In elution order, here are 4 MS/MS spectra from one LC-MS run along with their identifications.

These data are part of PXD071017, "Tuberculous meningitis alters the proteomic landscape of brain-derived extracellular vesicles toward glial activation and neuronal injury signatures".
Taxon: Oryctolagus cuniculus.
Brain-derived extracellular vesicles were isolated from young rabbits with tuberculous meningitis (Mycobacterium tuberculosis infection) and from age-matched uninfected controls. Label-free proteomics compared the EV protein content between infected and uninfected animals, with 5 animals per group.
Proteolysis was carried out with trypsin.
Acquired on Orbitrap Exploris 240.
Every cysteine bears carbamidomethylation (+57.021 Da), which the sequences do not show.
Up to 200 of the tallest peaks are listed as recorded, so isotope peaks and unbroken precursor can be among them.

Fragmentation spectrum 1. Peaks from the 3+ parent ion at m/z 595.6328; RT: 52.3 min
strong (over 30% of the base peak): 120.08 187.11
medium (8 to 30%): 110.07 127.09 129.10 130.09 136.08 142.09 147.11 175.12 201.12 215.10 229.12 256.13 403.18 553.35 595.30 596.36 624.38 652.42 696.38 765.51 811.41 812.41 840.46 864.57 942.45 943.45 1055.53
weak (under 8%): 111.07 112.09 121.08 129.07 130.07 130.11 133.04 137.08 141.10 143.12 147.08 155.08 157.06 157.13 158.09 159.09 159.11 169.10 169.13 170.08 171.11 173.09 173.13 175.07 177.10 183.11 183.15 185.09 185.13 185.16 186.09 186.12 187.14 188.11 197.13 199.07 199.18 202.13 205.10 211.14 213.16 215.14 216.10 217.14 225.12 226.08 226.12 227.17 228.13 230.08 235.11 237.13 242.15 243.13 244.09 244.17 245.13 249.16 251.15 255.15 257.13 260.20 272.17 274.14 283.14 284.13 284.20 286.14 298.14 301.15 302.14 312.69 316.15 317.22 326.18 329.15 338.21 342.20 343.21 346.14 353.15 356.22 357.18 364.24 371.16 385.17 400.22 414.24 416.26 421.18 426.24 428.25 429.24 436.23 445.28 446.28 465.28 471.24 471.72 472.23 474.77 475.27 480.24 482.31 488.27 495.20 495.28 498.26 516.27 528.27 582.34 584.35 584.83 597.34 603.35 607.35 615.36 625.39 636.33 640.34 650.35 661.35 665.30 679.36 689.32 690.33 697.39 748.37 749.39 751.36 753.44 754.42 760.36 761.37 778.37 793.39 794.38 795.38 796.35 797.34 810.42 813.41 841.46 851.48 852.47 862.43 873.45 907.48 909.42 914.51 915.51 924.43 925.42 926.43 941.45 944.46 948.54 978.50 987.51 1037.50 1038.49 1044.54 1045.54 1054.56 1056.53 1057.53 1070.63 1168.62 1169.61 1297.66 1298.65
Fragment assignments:
y1+ 147.11
y5++ 256.13
y8+ 942.45
y8++ 471.72
y9+ 1055.53
y9++ 528.27
y14++ 793.39
y1-H2O+ 129.10
y1-NH3+ 130.09
y2-H2O+ 186.12
y2-NH3+ 187.11
y8-H2O+ 924.43
y8-NH3+ 925.42
y9-NH3+ 1038.49
internal NSV-H2O 283.14
internal NSV 301.15
imm. R-NH3 112.09
imm. Y 136.08
y1-H2O+ isotope 130.11
imm. Y isotope 137.08
y2-NH3+ isotope 188.11
y8-NH3+ isotope 926.43
y8+ isotope 943.45
y8+ 2nd isotope 944.46
y9+ isotope 1056.53
y9+ 2nd isotope 1057.53
Peptide: QAVMNSVLRQM[Oxidation]SYGGK
How sure: 0.90
Other contenders: none
Modifications: oxidation on M11
Intensity explained: 28%
Precursor neutral mass: 1783.877 Da

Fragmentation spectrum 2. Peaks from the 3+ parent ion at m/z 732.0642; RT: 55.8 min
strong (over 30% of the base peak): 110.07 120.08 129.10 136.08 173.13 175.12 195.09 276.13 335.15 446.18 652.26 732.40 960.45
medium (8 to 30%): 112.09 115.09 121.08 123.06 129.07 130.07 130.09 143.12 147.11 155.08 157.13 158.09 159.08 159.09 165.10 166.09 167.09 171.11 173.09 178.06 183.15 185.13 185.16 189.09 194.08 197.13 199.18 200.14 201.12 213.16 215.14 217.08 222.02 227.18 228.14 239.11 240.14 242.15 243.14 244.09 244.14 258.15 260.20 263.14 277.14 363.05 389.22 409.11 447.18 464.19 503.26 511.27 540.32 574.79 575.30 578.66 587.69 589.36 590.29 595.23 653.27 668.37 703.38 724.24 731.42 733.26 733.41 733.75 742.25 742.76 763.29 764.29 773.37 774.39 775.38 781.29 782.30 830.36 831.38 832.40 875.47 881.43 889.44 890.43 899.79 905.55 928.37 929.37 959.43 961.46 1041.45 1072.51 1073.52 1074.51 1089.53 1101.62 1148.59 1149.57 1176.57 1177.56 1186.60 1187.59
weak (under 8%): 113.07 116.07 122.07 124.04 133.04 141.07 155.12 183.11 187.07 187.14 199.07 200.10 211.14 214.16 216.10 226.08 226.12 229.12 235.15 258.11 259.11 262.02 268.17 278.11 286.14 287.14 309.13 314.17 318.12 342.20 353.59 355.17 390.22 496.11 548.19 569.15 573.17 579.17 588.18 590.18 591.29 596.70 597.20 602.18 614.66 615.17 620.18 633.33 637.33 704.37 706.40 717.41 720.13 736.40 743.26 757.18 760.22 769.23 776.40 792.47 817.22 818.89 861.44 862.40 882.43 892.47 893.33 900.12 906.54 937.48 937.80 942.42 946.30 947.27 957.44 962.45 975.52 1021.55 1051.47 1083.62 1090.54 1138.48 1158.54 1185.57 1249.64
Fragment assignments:
y1+ 175.12
y4+ 503.26
y5+ 590.29
y6+ 703.38
y8+ 889.44
y10+ 1089.53
y11+ 1176.57
b2+ 213.16
b8+ 792.47
b9+ 905.55
y1-NH3+ 158.09
y2-NH3+ 287.14
y10-NH3+ 1072.51
y11-H2O+ 1158.54
a2+ 185.16
imm. R-NH3 112.09
b2+ isotope 214.16
y10+ isotope 1090.54
y11+ isotope 1177.56
Peptide: VLAKPPEGILSEADALSAQER
How sure: 0.90
Other contenders: none
Modifications: none
Intensity explained: 11%
Precursor neutral mass: 2193.171 Da

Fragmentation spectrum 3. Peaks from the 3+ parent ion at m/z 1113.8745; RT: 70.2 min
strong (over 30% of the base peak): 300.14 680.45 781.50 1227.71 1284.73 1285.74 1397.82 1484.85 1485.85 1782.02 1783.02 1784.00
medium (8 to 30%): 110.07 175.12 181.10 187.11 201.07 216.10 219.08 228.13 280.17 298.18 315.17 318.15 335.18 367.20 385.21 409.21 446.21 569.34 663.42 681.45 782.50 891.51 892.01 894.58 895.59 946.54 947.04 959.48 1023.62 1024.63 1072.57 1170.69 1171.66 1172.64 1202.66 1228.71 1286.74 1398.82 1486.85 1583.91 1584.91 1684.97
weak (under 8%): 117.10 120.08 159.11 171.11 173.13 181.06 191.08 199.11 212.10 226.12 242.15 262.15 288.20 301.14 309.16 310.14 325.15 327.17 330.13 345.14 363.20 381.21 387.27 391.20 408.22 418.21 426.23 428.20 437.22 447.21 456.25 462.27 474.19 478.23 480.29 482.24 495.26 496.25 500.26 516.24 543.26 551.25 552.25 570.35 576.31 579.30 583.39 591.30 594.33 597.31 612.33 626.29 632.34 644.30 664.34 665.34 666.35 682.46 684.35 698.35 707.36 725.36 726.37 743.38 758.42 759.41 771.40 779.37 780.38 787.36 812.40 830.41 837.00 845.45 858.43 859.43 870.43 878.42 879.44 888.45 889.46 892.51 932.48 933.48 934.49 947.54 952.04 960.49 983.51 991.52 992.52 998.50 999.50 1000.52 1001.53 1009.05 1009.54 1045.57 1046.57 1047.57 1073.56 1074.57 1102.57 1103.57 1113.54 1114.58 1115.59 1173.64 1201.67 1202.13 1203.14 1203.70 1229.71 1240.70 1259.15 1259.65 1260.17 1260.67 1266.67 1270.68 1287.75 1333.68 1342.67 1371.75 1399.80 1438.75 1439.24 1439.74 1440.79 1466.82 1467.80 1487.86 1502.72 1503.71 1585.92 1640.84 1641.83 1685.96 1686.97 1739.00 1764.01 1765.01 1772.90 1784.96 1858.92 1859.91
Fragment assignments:
y1+ 175.12
y4+ 456.25
y5+ 569.34
y7+ 771.40
y8+ 858.43
y9+ 959.48
y10+ 1072.57
y13+ 1371.75
y16+ 1640.84
y18+ 1858.92
y19++ 998.50
b2+ 216.10
b3+ 345.14
imm. H 110.07
y8+ isotope 859.43
y9+ isotope 960.49
y10+ isotope 1073.56
y10+ 2nd isotope 1074.57
y16+ isotope 1641.83
y18+ isotope 1859.91
Peptide: SQEEALEVMDVLHSMGPDTVVITSSDLPSPR
How sure: 0.90
Other contenders: none
Modifications: none
Intensity explained: 8%
Precursor neutral mass: 3338.602 Da

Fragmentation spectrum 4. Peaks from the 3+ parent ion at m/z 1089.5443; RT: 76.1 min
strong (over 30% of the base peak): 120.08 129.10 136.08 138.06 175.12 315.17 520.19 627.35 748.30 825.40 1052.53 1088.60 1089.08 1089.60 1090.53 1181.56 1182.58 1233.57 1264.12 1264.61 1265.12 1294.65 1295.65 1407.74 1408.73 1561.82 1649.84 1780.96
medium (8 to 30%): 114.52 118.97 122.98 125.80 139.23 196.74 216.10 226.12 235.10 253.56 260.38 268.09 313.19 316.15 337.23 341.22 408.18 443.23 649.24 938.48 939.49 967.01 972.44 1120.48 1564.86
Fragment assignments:
y1+ 175.12
y7+ 825.40
y8+ 938.48
y9+ 1052.53
y10+ 1181.56
y11+ 1294.65
y12+ 1407.74
y21++ 1264.12
b3+ 313.19
b6+ 627.35
internal SNI 315.17
internal NIL 341.22
internal LQSN 443.23
internal PFCD 520.19
internal PFCDE 649.24
internal PFCDEV 748.30
imm. F 120.08
y8+ isotope 939.49
Peptide: ALQSNILPFCDEVMQLLLENLGNENVHR
How sure: 0.90
Other contenders: none
Modifications: only the fixed ones
Intensity explained: 41%
Precursor neutral mass: 3265.611 Da